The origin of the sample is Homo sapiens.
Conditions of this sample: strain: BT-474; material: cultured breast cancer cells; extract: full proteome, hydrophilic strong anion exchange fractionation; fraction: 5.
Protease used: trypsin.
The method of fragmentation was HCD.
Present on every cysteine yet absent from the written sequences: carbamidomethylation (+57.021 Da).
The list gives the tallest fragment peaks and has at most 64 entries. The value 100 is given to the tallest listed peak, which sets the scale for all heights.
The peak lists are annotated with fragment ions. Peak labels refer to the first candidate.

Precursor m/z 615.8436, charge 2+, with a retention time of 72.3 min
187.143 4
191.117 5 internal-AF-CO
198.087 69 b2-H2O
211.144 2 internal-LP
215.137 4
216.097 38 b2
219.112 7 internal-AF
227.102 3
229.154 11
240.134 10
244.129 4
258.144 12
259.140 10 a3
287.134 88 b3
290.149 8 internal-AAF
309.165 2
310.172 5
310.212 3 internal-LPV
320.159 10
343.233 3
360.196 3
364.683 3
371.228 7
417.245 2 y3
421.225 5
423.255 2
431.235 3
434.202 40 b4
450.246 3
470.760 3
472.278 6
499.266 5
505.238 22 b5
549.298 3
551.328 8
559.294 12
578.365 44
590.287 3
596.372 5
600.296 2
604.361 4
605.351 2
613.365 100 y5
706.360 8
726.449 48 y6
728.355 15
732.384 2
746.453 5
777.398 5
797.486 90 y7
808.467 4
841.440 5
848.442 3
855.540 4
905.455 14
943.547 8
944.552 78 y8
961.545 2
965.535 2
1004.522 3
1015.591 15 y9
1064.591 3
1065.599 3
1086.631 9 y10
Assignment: [Carbamyl]-TAAFALPVLER (99%)
Formula: C56H91N15O16
Calculated mass: 1229.6768 Da
Cleavages seen: 7 of 10
Protein match: Probable ATP-dependent RNA helicase DDX27 (DDX27, Q96GQ7)
Protein's organism: Homo sapiens
Precursor neutral mass: 1229.673 Da
Stretches of unproven order: P7-V8, L9-R11